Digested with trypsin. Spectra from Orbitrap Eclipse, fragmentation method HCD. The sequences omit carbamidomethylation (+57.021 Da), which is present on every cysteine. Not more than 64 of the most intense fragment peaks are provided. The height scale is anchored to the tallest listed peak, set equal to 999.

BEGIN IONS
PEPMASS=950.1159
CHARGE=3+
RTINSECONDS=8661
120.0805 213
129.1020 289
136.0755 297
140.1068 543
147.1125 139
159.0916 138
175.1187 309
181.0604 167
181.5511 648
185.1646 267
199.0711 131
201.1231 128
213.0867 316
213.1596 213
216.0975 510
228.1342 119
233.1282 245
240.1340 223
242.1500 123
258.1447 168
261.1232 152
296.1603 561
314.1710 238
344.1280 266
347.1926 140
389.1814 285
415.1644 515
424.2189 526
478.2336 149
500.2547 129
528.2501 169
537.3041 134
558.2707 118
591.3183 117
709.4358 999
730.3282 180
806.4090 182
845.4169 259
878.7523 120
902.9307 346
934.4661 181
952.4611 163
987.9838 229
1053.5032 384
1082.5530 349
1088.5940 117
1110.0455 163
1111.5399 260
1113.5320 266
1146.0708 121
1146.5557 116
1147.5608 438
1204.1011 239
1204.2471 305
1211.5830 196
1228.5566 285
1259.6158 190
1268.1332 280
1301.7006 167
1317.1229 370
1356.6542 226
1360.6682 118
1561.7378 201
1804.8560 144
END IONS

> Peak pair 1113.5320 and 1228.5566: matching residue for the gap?
The residue matching the gap of 115.0246 is aspartate (D), residue mass 115.0269.

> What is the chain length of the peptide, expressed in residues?
Length: 25 residues.

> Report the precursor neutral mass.
2847.326 Da, where the mass equals 3 times (m/z − 1.00728).

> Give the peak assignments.
175.1187 y1 +R; 709.4358 y6; 1113.5320 y9 +CED; 1228.5566 y10 +D; 1356.6542 y11 +K; 845.4169 y14++ +SFV; 1804.8560 y15 +N(+0.98); 902.9307 y15++; 952.4611 y16++ +V; 987.9838 y17++ +A; 1053.5032 y18++ +M; 1110.0455 y19++ +I; 1317.1229 y23++; 216.0975 b2 +SQ; 199.0711 b2-NH3; 344.1280 int. PDM; 415.1644 int. PDMA; 528.2501 int. PDMAI; 120.0805 imm(F)

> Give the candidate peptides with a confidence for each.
{"SQPDMAIMAVN(+0.98)SFVKDCEDPNPLIR": 0.99}

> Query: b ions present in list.
b2.

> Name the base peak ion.
m/z 709.4358: y6, the last 6 residues (PNPLIR), charge 1+.

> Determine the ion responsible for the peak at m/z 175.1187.
The peak at m/z 175.1187 belongs to y1, i.e. the last residue (R), charge 1+.

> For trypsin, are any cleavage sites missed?
1 missed: after K15.